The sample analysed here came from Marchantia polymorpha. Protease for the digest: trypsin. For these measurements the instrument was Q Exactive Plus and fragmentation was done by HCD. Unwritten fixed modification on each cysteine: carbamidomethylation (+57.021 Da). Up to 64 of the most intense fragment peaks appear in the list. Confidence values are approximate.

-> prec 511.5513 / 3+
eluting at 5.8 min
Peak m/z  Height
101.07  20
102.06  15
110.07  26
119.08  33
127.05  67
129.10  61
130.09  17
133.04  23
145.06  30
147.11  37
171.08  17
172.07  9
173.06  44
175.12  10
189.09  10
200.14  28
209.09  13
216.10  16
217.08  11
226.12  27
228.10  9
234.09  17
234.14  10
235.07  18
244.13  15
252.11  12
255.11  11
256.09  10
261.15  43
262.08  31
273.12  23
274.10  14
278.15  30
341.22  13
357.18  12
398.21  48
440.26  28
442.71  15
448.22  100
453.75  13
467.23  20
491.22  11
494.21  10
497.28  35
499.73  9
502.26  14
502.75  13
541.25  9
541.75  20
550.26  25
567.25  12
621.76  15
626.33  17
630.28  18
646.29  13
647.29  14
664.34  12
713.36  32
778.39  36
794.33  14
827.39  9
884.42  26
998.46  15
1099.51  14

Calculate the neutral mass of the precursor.
A neutral mass of 1531.632 Da follows from (m/z − 1.00728) × 3.

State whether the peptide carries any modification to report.
Negative.

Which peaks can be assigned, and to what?
- y1 +K, 147.11
- y2 +N, 261.15
- y3 +H, 398.21
- y4 +V, 497.28
- y5 +E, 626.33
- y6 +S, 713.36
- y6++, 357.18
- y7 +N, 827.39
- y8 +G, 884.42
- y8++, 442.71
- y9 +N, 998.46
- y9++, 499.73
- y10 +T, 1099.51
- y10++, 550.26
- y11++ +C, 630.28
- b2 +GD, 173.06
- b3 +T, 274.10
- y1-H2O, 129.10
- y1-NH3, 130.09
- y2-NH3, 244.13
- y9-NH3++, 491.22
- y10-H2O++, 541.25
- y10-NH3++, 541.75
- y11-NH3++, 621.76
- b3-H2O, 256.09
- a2, 145.06
- NG internal, 172.07
- DT-CO internal, 189.09
- TN internal, 216.10
- DT internal, 217.08
- TC-CO internal, 234.09
- HN internal, 252.11
- TNG-H2O internal, 255.11
- TC internal, 262.08
- TNG internal, 273.12
- E immonium, 102.06
- H immonium, 110.07
- C(cam) immonium, 133.04

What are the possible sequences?
GDTCTNGNSEVHNK
Match probability: 0.99

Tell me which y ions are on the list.
y1, y2, y3, y4, y5, y6, y7, y8, y9, y10 and y11.

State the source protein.
FAD-binding PCMH-type domain-containing protein (MARPO_0013s0153, A0A2R6XIP6), residues 589 to 602.